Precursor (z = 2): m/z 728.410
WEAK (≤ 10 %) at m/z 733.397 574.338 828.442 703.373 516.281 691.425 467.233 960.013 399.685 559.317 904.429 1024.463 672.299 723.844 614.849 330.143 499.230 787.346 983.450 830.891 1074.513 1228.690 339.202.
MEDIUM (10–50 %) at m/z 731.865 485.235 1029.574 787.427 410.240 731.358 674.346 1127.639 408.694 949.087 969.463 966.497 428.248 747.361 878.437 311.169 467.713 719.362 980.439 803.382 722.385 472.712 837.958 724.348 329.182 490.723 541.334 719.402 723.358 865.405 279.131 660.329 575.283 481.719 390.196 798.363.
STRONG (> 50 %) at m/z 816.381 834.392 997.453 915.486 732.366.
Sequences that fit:
* AGVTVIQIDEAALR (99%)
Modifications: none; Monoisotopic mass: 1454.8093 Da; Share of listed intensity explained: 23%; Backbone bonds with an ion: 7 of 13; Neutral mass: 1454.805 Da; Order not shown by the fragments: A1-V3, E10-R14
Ions assigned:
| m/z | ion |
|---|---|
| 559.317 | y5 |
| 674.346 | y6 +D |
| 787.427 | y7 +I |
| 915.486 | y8 +Q |
| 1127.639 | y10 +VI |
| 1228.690 | y11 +T |
| 614.849 | y11++ |
| 329.182 | b4 |
| 428.248 | b5 +V |
| 541.334 | b6 +I |
| 311.169 | b4-H2O |
| 410.240 | b5-H2O |
| 719.402 | precursor-H2O++ |

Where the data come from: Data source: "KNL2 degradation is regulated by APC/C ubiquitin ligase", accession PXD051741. Sampled organism(s): Arabidopsis thaliana. The sample: extract: IgG bead affinity purification, in-gel tryptic digest. Proteolysis was carried out with trypsin. Spectra were acquired on maXis.